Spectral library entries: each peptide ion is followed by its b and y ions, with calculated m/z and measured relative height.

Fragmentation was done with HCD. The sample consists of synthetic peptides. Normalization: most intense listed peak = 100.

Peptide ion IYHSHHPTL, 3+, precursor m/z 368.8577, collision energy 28
132.102 53 y1+
207.610 2 b3++
233.150 41 y2+
277.155 8 b2+
330.202 100 y3+
388.185 30 b6++
414.214 22 b3+
414.709 62 y7++
436.712 5 b7++
467.261 19 y4+
487.236 63 b8++
496.241 83 y8++
501.246 7 b4+
604.320 9 y5+
638.305 25 b5+
691.352 46 y6+
775.363 29 b6+
828.411 5 y7+

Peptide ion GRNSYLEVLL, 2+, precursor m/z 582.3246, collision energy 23
132.102 6 y1+
245.186 31 y2+
344.254 3 y3+
346.180 1 b6++
410.701 12 b7++
460.235 62 b8++
473.297 1 y4+
516.777 23 b9++
578.268 2 b5+
586.381 1 y5+
691.352 6 b6+
820.395 34 b7+
836.476 10 y7+
919.463 100 b8+
1032.547 17 b9+

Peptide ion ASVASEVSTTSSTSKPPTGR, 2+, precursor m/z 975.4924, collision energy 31
159.076 3 b2+
175.119 3 y1+
232.140 3 y2+
258.145 14 b3+
329.182 11 b4+
333.188 1 y3+
416.214 3 b5+
430.241 10 y4+
527.294 100 y5+
545.257 10 b6+
610.318 1 y12++
644.325 6 b7+
653.833 5 y13++
655.389 6 y6+
703.368 6 y14++
731.357 2 b8+
742.421 8 y7+
767.889 1 y15++
811.405 7 y16++
843.468 7 y8+
846.924 6 y17++
896.458 3 y18++
930.500 10 y9+
1017.532 22 y10+
1118.580 23 y11+
1219.628 21 y12+
1306.660 61 y13+
1405.728 27 y14+
1423.691 1 b15+
1520.744 1 b16+
1534.771 9 y15+
1621.803 12 y16+
1692.840 3 y17+

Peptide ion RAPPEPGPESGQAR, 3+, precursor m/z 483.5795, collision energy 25
163.103 2 b3++
175.119 1 y1+
211.629 6 b4++
228.146 4 b2+
246.156 1 y2+
259.638 1 y5++
276.150 3 b5++
324.159 1 y6++
324.677 2 b6++
325.198 5 b3+
353.188 3 b7++
372.685 42 y7++
374.215 1 y3+
401.196 3 y8++
401.714 1 b8++
422.251 1 b4+
431.236 6 y4+
449.723 100 y9++
466.235 1 b9++
509.751 1 b10++
518.268 14 y5+
551.294 78 b5+
562.770 1 y11++
602.291 1 b12++
611.297 1 y12++
637.810 1 b13++
647.311 6 y6+
705.368 17 b7+
744.363 15 y7+
801.385 11 y8+
898.438 8 y9+
931.463 1 b9+
1027.480 1 y10+

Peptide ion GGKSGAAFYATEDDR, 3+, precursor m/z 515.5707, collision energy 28
115.050 1 b2+
175.119 13 y1+
243.145 3 b3+
265.140 1 b7++
290.146 27 y2+
318.135 13 y5++
330.177 1 b4+
338.674 5 b8++
353.654 3 y6++
405.173 20 y3+
420.206 6 b9++
435.185 4 y7++
455.725 1 b10++
458.236 11 b6+
506.248 1 b11++
529.273 55 b7+
534.215 36 y4+
635.263 99 y5+
676.341 100 b8+
706.300 88 y6+
839.405 22 b9+
869.364 32 y7+
910.442 6 b10+
1016.432 1 y8+

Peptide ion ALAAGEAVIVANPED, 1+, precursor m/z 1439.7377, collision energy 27
256.166 3 b3+
327.203 6 b4+
360.140 19 y3+
474.183 4 y4+
513.267 13 b6+
584.304 44 b7+
683.372 100 b8+
757.373 7 y7+
796.456 59 b9+
895.525 37 b10+
966.562 25 b11+
1080.605 9 b12+

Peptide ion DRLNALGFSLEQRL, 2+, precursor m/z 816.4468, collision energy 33
132.102 1 y1+
272.135 12 b2+
288.203 4 y2+
385.219 3 b3+
416.262 51 y3+
444.240 1 b8++
487.756 2 b9++
499.262 4 b4+
545.304 3 y4+
570.299 5 b5+
624.341 1 y11++
658.388 3 y5+
683.383 9 b6+
740.405 5 b7+
745.420 7 y6+
750.900 25 b13++
758.933 100 y13++
887.473 7 b8+
892.489 4 y7+
949.510 20 y8+
974.505 6 b9+
1062.594 8 y9+
1087.589 6 b10+
1133.631 6 y10+
1216.632 17 b11+
1247.674 6 y11+
1344.691 2 b12+
1360.758 5 y12+

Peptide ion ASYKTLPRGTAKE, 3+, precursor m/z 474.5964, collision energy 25
148.060 79 y1+
159.076 14 b2+
276.155 5 y2+
322.140 1 b3+
347.193 1 y3+
379.711 7 y7++
436.253 5 y8++
448.240 4 y4+
450.235 4 b4+
459.264 11 b8++
486.777 55 y9++
487.775 5 b9++
505.262 2 y5+
538.298 7 b10++
550.825 64 y10++
573.817 51 b11++
632.356 44 y11++
637.864 100 b12++
664.366 4 b6+
675.872 11 y12++
758.416 6 y7+
871.500 1 y8+
972.547 4 y9+
1146.627 1 b11+

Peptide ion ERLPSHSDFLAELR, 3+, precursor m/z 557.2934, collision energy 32
175.119 21 y1+
286.151 5 b2+
288.203 89 y2+
360.693 33 b6++
399.235 9 b3+
404.209 27 b7++
417.246 12 y3+
461.723 100 b8++
488.283 54 y4+
535.257 45 b9++
544.280 9 y9++
583.320 68 b5+
591.799 14 b10++
601.367 46 y5+
627.317 10 b11++
636.323 5 y11++
691.839 8 b12++
692.865 2 y12++
720.379 13 b6+
748.435 52 y6+
807.411 2 b7+
863.462 47 y7+
922.438 6 b8+
950.494 72 y8+
1069.506 2 b9+

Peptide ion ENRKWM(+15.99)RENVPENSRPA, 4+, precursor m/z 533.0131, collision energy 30
187.108 26 y2+
215.624 1 y4++
272.646 2 y5++
343.209 5 y3+
357.688 1 b5++
382.854 1 b8+++
385.693 84 y7++
400.194 3 b3+
420.868 28 b9+++
430.241 31 y4+
435.227 2 y8++
453.891 36 b10+++
486.242 14 b11+++
492.249 1 y9++
509.256 2 b7++
528.289 4 b4+
529.256 50 b12+++
544.284 100 y5+
567.271 5 b13+++
573.777 2 b8++
629.320 1 y15+++
630.799 56 b9++
667.334 26 y16+++
673.326 47 y6+
680.333 96 b10++
708.338 2 y12++
770.379 59 y7+
793.381 14 b12++
850.402 1 b13++